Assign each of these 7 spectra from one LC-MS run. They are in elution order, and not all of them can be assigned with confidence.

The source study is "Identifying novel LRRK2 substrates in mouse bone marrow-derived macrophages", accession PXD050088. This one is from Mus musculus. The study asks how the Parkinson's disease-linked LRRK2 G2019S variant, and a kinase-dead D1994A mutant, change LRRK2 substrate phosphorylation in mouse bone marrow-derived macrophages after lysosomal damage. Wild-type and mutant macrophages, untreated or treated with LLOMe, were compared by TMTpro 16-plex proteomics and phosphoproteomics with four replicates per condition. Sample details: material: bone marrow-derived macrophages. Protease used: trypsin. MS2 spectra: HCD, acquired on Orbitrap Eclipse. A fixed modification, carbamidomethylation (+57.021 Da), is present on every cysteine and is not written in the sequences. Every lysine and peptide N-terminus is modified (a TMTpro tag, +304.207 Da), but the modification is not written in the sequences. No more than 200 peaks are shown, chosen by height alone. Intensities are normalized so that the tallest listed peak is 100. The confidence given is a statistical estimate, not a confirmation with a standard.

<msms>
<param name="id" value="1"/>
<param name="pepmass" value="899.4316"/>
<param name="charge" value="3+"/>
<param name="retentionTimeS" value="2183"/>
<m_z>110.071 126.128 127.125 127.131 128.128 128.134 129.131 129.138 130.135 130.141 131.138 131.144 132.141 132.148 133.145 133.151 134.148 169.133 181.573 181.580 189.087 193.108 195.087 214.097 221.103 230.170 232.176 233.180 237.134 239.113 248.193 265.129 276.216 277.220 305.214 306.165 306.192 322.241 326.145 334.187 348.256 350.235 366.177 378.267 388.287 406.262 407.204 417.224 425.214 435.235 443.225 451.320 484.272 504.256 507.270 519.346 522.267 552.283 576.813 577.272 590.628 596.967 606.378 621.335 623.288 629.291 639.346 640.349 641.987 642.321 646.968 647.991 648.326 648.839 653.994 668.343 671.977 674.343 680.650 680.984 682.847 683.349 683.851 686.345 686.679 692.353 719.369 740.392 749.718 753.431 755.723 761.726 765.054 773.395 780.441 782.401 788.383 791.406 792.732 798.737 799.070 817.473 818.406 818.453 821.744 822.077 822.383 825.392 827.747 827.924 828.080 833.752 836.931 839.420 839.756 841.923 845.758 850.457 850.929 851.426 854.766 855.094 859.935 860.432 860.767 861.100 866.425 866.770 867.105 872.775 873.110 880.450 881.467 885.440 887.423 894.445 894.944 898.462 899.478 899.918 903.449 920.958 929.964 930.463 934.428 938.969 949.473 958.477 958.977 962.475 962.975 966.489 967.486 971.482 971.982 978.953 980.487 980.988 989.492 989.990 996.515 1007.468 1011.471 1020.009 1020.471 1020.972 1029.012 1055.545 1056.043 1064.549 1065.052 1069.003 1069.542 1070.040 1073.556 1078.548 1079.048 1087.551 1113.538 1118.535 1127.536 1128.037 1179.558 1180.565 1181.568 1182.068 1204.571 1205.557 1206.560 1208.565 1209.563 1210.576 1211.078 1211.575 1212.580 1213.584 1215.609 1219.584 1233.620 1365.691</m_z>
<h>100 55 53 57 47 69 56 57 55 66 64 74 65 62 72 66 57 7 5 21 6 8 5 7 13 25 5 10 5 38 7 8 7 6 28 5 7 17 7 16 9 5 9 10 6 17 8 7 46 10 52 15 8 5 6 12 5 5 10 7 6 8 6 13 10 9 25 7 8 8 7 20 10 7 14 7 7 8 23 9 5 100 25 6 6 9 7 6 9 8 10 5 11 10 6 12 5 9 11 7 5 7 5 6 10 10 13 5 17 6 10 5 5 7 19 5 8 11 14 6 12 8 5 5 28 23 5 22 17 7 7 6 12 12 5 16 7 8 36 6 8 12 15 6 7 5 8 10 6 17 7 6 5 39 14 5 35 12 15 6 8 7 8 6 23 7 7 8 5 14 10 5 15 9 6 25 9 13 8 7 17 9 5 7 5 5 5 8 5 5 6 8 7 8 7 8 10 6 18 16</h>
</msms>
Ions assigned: 110.071 H immonium, 126.128 reporter ion, 127.125 reporter ion, 127.131 reporter ion, 128.128 reporter ion, 128.134 reporter ion, 129.131 reporter ion, 129.138 reporter ion, 130.135 reporter ion, 130.141 reporter ion, 131.138 reporter ion, 131.144 reporter ion, 132.141 reporter ion, 132.148 reporter ion, 133.145 reporter ion, 133.151 reporter ion, 134.148 reporter ion, 189.087 TS internal, 221.103 TH-18 internal, 237.134 VH internal, 239.113 TH internal, 305.214 whole tag, 306.165 y3, 326.145 THS internal, 334.187 PVH internal, 378.267 a1, 406.262 b1, 425.214 y4-18, 435.235 TPVH internal, 443.225 y4, 519.346 b2, 522.267 PVHTS internal, 576.813 b8^2, 606.378 b3, 621.335 y6-18, 639.346 y6, 640.349 y6 M+1, 648.839 b10^2, 683.349 b11-98^2, 683.851 b11-98^2 M+1, 740.392 y7, 780.441 b5, 782.401 b13-98^2, 822.383 b13-18^2, 850.929 b14-98^2, 851.426 b14-98^2 M+1, 866.425 y17-98^2, 866.770 parent-98^3, 867.105 parent-98^3 M+1, 880.450 y9-18, 894.445 b15-98^2, 894.944 b15-98^2 M+1, 929.964 b16-98^2, 930.463 b16-98^2 M+1, 934.428 b15-18^2, 978.953 b16^2, 980.487 b17-98^2, 980.988 b17-98^2 M+1, 996.515 b7, 1020.471 b17-18^2, 1020.972 b17-18^2 M+1, 1029.012 b18-98^2, 1069.003 b18-18^2, 1078.548 b19-98^2, 1079.048 b19-98^2 M+1, 1118.535 b19-18^2, 1127.536 b19^2, 1128.037 b19^2 M+1, 1215.609 y12-18, 1233.620 y12, 1365.691 b11-98
Likeliest peptide: TISSSSERGSS(ph)PTHSATPVHTSV
Posterior probability: 0.98
Next best: none found
Modifications: phosphorylation on S11
Elemental formula: C102[13C]7H180N31[15N]2O44P
Precursor error: -1.7 ppm
Protein match: Phosphatidylinositol-3-phosphate phosphatase MTMR1 (Mtmr1, Q9Z2C4)

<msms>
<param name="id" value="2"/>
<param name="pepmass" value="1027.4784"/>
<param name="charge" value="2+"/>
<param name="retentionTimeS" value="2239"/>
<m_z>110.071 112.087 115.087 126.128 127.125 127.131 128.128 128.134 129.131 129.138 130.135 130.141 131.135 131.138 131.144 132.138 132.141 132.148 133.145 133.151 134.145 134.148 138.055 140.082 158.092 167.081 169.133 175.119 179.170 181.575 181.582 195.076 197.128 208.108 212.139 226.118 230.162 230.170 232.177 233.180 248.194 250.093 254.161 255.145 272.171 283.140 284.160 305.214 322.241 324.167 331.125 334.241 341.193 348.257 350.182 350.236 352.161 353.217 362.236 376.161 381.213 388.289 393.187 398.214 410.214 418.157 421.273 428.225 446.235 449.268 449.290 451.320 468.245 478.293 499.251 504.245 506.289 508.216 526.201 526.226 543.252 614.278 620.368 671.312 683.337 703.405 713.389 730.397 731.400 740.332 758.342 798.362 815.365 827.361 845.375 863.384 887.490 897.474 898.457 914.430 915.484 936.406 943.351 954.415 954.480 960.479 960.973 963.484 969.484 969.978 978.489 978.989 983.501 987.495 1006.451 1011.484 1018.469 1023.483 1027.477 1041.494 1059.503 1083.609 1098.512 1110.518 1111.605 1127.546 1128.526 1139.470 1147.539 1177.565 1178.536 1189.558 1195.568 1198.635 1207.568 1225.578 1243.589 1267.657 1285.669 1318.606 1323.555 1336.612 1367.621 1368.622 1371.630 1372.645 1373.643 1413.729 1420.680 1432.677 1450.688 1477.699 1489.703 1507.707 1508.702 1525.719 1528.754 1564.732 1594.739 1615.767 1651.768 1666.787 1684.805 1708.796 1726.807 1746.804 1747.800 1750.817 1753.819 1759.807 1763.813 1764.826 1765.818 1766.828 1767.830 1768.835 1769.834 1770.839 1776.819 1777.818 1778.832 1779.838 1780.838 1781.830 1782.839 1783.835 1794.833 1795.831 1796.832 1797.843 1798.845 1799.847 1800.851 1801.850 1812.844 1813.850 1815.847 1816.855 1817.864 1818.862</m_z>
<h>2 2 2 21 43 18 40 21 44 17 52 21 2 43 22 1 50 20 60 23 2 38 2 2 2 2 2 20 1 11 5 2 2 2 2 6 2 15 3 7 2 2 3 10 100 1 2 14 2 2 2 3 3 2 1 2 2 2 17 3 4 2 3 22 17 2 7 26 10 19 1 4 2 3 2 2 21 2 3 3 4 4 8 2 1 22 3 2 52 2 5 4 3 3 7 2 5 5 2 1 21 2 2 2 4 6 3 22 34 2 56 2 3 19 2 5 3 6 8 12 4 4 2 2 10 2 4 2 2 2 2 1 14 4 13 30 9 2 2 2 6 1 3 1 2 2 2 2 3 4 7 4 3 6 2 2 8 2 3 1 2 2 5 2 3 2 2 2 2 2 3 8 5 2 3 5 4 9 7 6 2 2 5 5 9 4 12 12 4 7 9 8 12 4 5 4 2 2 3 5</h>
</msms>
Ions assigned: 112.087 R-17 immonium, 126.128 reporter ion, 127.125 reporter ion, 127.131 reporter ion, 128.128 reporter ion, 128.134 reporter ion, 129.131 reporter ion, 129.138 reporter ion, 130.135 reporter ion, 130.141 reporter ion, 131.135 reporter ion, 131.138 reporter ion, 131.144 reporter ion, 132.138 reporter ion, 132.141 reporter ion, 132.148 reporter ion, 133.145 reporter ion, 133.151 reporter ion, 134.145 reporter ion, 134.148 reporter ion, 158.092 y1-17, 169.133 PV-28 internal, 175.119 y1, 197.128 PV internal, 226.118 PQ internal, 254.161 y2-18, 255.145 y2-17, 272.171 y2, 283.140 GPQ internal, 284.160 SPV internal, 305.214 whole tag, 331.125 SQD internal, 334.241 a1, 341.193 y3-98, 362.236 b1, 381.213 PSPV internal, 418.157 SSQD internal, 421.273 a2, 428.225 y4-98, 449.268 b2, 468.245 PSPVS internal, 478.293 a3, 499.251 PVSSQ internal, 506.289 b3, 526.201 y4, 543.252 y5-98, 614.278 PVSSQD internal, 671.312 y6-98, 703.405 a5, 713.389 b5-18, 731.400 b5, 758.342 y7-98, 845.375 y8-98, 887.490 a7, 897.474 b7-18, 898.457 b7-17, 915.484 b7, 943.351 y8, 978.489 parent-98^2, 978.989 parent-98^2 M+1, 1018.469 parent-18^2, 1027.477 parent^2, 1041.494 y10-98, 1083.609 a9, 1111.605 b9, 1128.526 y11-98, 1139.470 y10, 1198.635 b10, 1225.578 y12-98, 1267.657 b11-18, 1285.669 b11, 1323.555 y12, 1413.729 b12, 1450.688 y14-98, 1507.707 y15-98, 1508.702 y15-98 M+1, 1528.754 b13, 1594.739 y16-98, 1684.805 b15-98
Likeliest peptide: GSGPQPSPVSSQDSS(ph)PR
Posterior probability: 0.98
Next best: none found
Modifications: phosphorylation on S15
Elemental formula: C75[13C]7H134N23[15N]2O34P
Precursor error: -0.8 ppm
Protein match: PH and SEC7 domain-containing protein 4 (Psd4, Q8BLR5)

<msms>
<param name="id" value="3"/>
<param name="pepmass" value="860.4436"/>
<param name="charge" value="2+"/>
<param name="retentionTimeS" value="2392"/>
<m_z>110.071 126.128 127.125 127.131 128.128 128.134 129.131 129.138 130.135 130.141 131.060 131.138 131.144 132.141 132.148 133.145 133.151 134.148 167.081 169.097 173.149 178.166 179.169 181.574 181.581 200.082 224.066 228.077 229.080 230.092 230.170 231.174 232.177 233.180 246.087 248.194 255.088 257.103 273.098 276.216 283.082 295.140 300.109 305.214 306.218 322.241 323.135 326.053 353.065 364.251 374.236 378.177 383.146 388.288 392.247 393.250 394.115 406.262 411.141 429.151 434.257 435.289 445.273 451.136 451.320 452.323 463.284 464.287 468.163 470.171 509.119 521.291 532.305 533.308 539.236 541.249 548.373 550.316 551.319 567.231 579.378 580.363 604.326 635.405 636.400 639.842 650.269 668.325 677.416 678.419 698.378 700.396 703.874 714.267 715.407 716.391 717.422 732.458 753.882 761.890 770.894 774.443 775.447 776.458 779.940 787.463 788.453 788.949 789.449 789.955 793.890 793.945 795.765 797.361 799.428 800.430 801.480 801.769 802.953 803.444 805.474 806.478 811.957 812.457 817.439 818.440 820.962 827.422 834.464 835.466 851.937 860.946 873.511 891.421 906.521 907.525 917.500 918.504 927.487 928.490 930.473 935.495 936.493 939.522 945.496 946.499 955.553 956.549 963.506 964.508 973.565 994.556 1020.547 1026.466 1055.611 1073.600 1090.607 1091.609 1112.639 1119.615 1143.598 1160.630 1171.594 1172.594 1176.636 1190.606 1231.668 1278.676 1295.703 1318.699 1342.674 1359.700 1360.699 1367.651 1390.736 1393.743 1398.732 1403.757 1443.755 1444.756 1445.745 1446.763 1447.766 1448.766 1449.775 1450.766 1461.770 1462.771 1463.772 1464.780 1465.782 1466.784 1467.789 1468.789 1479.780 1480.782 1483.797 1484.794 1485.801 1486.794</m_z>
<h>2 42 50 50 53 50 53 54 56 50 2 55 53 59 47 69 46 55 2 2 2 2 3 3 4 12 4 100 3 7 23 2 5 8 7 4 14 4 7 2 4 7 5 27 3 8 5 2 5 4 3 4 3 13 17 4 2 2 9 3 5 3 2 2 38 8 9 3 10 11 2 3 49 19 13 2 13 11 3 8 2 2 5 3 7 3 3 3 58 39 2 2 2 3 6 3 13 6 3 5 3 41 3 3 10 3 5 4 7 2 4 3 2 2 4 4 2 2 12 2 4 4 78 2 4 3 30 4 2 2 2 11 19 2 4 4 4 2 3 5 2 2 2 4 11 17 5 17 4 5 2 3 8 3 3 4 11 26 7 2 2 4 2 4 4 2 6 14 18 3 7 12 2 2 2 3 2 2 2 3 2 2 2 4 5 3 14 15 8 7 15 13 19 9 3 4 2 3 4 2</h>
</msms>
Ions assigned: 126.128 reporter ion, 127.125 reporter ion, 127.131 reporter ion, 128.128 reporter ion, 128.134 reporter ion, 129.131 reporter ion, 129.138 reporter ion, 130.135 reporter ion, 130.141 reporter ion, 131.138 reporter ion, 131.144 reporter ion, 132.141 reporter ion, 132.148 reporter ion, 133.145 reporter ion, 133.151 reporter ion, 134.148 reporter ion, 305.214 whole tag, 306.218 whole tag M+1, 364.251 a1, 392.247 b1, 393.250 b1 M+1, 435.289 a2, 445.273 b2-18, 451.320 y1, 452.323 y1 M+1, 463.284 b2, 464.287 b2 M+1, 532.305 b3-98, 533.308 b3-98 M+1, 580.363 y2, 677.416 y3, 678.419 y3 M+1, 716.391 b5-98, 787.463 y4-18, 788.453 y4-17, 805.474 y4, 806.478 y4 M+1, 817.439 b6-98, 818.440 b6-98 M+1, 851.937 parent-17^2, 906.521 y5, 907.525 y5 M+1, 945.496 b7-98, 1090.607 y7, 1171.594 b9-98
Likeliest peptide: SAS(ph)PSTQPEK
Posterior probability: 0.95
Next best: none found
Modifications: phosphorylation on S3
Elemental formula: C58[13C]14H121N14[15N]4O27P
Precursor error: -0.6 ppm
Protein match: Myeloid/lymphoid or mixed-lineage leukemia; translocated to, 6 (Mllt6, B1AR10)

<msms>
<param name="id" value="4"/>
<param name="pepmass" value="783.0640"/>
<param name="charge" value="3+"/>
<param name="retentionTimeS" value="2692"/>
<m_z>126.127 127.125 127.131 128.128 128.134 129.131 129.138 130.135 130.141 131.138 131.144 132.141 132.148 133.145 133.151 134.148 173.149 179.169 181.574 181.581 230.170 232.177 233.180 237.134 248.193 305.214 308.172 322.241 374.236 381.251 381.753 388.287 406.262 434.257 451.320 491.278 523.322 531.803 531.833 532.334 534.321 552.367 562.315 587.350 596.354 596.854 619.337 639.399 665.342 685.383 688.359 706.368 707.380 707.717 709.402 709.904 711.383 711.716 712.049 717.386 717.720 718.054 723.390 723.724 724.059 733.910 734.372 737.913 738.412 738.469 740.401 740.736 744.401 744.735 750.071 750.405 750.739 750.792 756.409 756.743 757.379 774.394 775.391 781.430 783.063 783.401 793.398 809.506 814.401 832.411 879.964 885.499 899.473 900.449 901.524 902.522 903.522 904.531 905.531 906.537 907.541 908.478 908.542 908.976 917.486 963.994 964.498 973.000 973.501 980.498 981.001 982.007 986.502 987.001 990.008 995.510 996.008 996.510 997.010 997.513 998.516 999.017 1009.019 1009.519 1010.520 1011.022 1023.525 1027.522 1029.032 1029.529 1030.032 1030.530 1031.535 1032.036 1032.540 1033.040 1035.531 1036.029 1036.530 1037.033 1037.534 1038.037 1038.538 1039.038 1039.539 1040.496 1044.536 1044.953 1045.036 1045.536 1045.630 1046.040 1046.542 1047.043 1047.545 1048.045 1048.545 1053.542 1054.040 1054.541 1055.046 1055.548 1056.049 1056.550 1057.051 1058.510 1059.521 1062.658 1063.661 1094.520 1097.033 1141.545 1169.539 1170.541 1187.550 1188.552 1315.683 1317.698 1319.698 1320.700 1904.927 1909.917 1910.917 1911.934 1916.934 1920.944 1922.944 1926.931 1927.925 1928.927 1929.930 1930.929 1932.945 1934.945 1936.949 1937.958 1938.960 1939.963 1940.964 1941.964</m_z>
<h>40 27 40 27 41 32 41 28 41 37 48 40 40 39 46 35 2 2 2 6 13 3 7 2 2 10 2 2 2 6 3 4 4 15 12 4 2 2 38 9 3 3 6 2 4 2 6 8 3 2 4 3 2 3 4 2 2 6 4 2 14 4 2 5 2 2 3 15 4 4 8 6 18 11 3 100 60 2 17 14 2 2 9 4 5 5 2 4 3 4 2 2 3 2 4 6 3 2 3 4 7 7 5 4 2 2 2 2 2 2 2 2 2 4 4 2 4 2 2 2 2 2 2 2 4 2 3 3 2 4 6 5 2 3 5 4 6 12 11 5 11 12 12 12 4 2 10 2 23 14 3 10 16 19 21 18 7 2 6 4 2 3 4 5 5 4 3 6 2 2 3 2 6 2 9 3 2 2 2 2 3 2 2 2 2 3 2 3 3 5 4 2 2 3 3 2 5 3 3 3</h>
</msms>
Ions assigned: 126.127 reporter ion, 127.125 reporter ion, 127.131 reporter ion, 128.128 reporter ion, 128.134 reporter ion, 129.131 reporter ion, 129.138 reporter ion, 130.135 reporter ion, 130.141 reporter ion, 131.138 reporter ion, 131.144 reporter ion, 132.141 reporter ion, 132.148 reporter ion, 133.145 reporter ion, 133.151 reporter ion, 134.148 reporter ion, 305.214 whole tag, 406.262 a1, 434.257 b1, 451.320 y1, 491.278 b2, 523.322 y7-17^2, 531.833 y7^2, 532.334 y7^2 M+1, 534.321 a3, 552.367 y2, 562.315 b3, 587.350 y8-18^2, 596.354 y8^2, 596.854 y8^2 M+1, 619.337 b4, 639.399 y3, 688.359 b5-18, 706.368 b5, 709.402 y10^2, 709.904 y10^2 M+1, 737.913 y11^2, 738.412 y11^2 M+1, 738.469 y4, 750.405 parent-98^3, 750.739 parent-98^3 M+1, 775.391 b6-98, 783.063 parent^3, 783.401 parent^3 M+1, 809.506 y5, 832.411 b7-98, 879.964 y15-98^2, 908.478 y16-98^2, 908.976 y16-98^2 M+1, 1045.630 y7-17, 1058.510 b9-98, 1059.521 b9-98 M+1, 1062.658 y7, 1063.661 y7 M+1, 1187.550 b10-98, 1188.552 b10-98 M+1
Likeliest peptide: EGAGSS(ph)GPEEPRAVSTK
Posterior probability: 0.70
Next best: EGAGS(ph)SGPEEPRAVSTK, probability 0.30
Protein match: Bridging integrator 2 (Bin2, D3Z6Q9)

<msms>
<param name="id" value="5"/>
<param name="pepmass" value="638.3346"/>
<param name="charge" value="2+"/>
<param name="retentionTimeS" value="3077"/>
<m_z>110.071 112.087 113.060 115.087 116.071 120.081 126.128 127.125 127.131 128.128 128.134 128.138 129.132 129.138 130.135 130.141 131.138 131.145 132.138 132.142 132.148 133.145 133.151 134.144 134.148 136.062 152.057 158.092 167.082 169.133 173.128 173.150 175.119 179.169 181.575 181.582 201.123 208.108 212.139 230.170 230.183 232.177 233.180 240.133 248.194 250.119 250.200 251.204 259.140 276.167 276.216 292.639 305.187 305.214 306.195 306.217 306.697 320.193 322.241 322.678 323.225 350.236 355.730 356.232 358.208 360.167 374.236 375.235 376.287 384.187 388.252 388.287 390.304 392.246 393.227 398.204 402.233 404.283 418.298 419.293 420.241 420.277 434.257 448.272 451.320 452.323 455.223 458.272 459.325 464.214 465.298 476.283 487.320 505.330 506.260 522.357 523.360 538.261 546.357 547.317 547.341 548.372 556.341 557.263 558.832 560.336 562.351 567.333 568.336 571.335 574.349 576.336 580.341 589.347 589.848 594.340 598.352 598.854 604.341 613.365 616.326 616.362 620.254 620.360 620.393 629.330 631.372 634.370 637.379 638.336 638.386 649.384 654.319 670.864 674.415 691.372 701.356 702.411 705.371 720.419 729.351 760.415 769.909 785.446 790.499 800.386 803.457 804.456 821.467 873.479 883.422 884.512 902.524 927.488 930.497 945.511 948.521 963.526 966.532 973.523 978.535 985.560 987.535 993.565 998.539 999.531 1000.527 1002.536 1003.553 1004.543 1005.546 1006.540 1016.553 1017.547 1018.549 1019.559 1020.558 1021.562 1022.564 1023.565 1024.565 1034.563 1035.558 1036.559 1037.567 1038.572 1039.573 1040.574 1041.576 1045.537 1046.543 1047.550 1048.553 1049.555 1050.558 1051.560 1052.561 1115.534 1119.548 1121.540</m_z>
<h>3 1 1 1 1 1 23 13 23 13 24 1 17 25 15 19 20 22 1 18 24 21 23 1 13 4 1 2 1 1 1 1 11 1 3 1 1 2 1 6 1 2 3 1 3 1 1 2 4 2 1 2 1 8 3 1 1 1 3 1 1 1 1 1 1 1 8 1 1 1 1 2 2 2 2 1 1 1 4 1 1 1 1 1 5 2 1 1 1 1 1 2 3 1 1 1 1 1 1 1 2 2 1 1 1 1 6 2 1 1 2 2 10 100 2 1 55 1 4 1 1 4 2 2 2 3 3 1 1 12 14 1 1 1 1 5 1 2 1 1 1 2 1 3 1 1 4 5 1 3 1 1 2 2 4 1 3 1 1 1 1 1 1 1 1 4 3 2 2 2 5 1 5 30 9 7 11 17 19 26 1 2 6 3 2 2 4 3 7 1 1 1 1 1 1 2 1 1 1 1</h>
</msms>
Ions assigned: 112.087 R-17 immonium, 126.128 reporter ion, 127.125 reporter ion, 127.131 reporter ion, 128.128 reporter ion, 128.134 reporter ion, 128.138 reporter ion, 129.132 reporter ion, 129.138 reporter ion, 130.135 reporter ion, 130.141 reporter ion, 131.138 reporter ion, 131.145 reporter ion, 132.138 reporter ion, 132.142 reporter ion, 132.148 reporter ion, 133.145 reporter ion, 133.151 reporter ion, 134.144 reporter ion, 134.148 reporter ion, 158.092 y1-17, 175.119 y1, 259.140 y2-17, 276.167 y2, 305.214 whole tag, 306.217 whole tag M+1, 358.208 y3-17, 458.272 y4-18, 476.283 y4, 487.320 b2-98, 547.317 y5, 574.349 b3-98, 589.347 parent-98^2, 589.848 parent-98^2 M+1, 604.341 y6, 629.330 parent-18^2, 631.372 b4-98, 638.336 parent^2, 654.319 b3-18, 691.372 y7, 701.356 a4, 702.411 b5-98, 729.351 b4, 800.386 b5, 803.457 b6-98, 804.456 y8, 883.422 b6-18, 902.524 b7-98
Likeliest peptide: S(ph)LSGATVTR
Posterior probability: 0.99
Next best: none found
Modifications: phosphorylation on S1
Elemental formula: C44[13C]7H92N13[15N]2O20P
Precursor error: -0.8 ppm
Protein match: Phosphatidylinositol 4-phosphate 3-kinase C2 domain-containing subunit alpha (Pik3c2a, Q61194)

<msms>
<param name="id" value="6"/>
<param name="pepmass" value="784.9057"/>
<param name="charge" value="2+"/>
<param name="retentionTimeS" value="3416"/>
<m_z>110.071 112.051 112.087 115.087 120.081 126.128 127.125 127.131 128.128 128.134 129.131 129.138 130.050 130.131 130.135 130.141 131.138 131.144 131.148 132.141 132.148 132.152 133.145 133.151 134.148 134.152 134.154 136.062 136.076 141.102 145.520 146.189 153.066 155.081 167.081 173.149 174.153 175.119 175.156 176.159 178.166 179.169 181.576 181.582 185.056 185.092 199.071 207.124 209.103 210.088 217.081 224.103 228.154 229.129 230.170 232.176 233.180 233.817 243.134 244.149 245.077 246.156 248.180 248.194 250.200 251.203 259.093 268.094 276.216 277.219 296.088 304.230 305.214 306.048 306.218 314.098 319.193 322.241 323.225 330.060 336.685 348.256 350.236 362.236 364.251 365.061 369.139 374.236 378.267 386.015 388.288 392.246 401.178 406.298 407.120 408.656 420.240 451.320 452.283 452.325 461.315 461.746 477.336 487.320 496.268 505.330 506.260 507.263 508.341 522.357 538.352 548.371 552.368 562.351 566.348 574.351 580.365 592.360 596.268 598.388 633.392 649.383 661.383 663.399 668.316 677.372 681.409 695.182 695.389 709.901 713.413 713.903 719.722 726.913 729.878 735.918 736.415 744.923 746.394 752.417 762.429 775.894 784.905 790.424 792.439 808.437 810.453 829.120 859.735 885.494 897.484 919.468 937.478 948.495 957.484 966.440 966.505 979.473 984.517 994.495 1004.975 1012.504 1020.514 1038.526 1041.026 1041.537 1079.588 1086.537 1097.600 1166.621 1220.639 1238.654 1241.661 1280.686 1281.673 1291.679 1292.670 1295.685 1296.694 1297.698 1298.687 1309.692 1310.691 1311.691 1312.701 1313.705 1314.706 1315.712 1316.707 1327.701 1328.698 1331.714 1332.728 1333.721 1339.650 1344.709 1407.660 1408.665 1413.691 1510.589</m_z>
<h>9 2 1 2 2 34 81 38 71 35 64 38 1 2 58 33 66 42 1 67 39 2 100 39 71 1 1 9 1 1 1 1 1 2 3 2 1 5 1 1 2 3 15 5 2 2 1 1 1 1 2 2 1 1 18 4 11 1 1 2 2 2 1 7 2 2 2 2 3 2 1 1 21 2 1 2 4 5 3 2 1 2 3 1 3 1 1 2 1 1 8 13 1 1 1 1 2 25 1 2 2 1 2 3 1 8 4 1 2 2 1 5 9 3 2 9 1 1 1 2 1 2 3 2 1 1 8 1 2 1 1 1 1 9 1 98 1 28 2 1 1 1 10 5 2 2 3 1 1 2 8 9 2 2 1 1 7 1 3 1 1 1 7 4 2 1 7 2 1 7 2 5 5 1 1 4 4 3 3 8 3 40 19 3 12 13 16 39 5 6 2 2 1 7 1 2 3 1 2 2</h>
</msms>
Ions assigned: 126.128 reporter ion, 127.125 reporter ion, 127.131 reporter ion, 128.128 reporter ion, 128.134 reporter ion, 129.131 reporter ion, 129.138 reporter ion, 130.131 reporter ion, 130.135 reporter ion, 130.141 reporter ion, 131.138 reporter ion, 131.144 reporter ion, 131.148 reporter ion, 132.141 reporter ion, 132.148 reporter ion, 132.152 reporter ion, 133.145 reporter ion, 133.151 reporter ion, 134.148 reporter ion, 134.152 reporter ion, 134.154 reporter ion, 305.214 whole tag, 306.218 whole tag M+1, 364.251 a1, 392.246 b1, 451.320 y1, 452.325 y1 M+1, 477.336 a2, 487.320 b2-18, 505.330 b2, 552.368 y2, 574.351 b3-98, 661.383 b4-98, 663.399 y3-18, 681.409 y3, 735.918 parent-98^2, 736.415 parent-98^2 M+1, 775.894 parent-18^2, 784.905 parent^2, 790.424 b5-98, 792.439 y4-18, 810.453 y4, 897.484 y5, 919.468 b6-98, 966.505 y6-98, 1020.514 b7-98, 1079.588 y7-98
Likeliest peptide: SLS(ph)SEETK
Posterior probability: 0.98
Next best: none found
Modifications: phosphorylation on S3
Elemental formula: C51[13C]14H112N11[15N]4O26P
Precursor error: -1.5 ppm
Protein match: Steroid receptor RNA activator 1 (Sra1, Q80VJ2)

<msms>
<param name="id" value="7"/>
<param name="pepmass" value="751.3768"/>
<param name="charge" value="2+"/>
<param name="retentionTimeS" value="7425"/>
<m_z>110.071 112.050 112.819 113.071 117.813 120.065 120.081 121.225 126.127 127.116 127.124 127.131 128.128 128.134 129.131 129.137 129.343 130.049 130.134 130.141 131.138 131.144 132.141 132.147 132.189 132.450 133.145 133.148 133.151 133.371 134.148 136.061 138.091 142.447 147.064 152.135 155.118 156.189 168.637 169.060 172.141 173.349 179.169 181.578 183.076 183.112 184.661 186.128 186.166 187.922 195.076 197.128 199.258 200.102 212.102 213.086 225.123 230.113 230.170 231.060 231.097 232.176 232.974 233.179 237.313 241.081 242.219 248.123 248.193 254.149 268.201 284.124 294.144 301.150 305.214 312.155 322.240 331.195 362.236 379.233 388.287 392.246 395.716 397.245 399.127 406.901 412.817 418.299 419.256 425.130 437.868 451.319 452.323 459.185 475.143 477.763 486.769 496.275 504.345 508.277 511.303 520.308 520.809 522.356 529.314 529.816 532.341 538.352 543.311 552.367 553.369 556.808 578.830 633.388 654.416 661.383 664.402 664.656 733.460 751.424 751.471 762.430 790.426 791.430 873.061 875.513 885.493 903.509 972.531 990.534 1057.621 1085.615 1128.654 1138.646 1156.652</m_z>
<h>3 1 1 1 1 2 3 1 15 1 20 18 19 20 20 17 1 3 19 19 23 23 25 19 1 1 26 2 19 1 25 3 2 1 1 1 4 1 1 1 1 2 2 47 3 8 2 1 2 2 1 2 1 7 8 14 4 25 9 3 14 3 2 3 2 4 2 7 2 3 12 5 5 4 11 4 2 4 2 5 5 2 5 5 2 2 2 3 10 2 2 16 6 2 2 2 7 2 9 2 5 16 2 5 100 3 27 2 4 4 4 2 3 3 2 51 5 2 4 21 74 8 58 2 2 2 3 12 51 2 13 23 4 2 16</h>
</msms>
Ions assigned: 120.065 y1, 126.127 reporter ion, 127.124 reporter ion, 127.131 reporter ion, 128.128 reporter ion, 128.134 reporter ion, 129.131 reporter ion, 129.137 reporter ion, 130.134 reporter ion, 130.141 reporter ion, 131.138 reporter ion, 131.144 reporter ion, 132.141 reporter ion, 132.147 reporter ion, 133.145 reporter ion, 133.148 reporter ion, 133.151 reporter ion, 134.148 reporter ion, 200.102 AQ internal, 230.113 y2-18, 231.097 y2-17, 248.123 y2, 301.150 y3-18, 305.214 whole tag, 362.236 b1, 419.256 b2, 504.345 a3, 532.341 b3, 633.388 a4, 661.383 b4, 762.430 a5, 790.426 b5, 791.430 b5 M+1, 875.513 a6, 885.493 b6-18, 903.509 b6, 972.531 b7-98, 1085.615 b8-98, 1156.652 b9-98
Likeliest peptide: GGLEELS(ph)LAQT
Posterior probability: 0.99
Next best: none found
Modifications: phosphorylation on S7
Elemental formula: C55[13C]7H106N13[15N]2O25P
Precursor error: -0.5 ppm
Protein match: H(+)/Cl(-) exchange transporter 7 (Clcn7, O70496)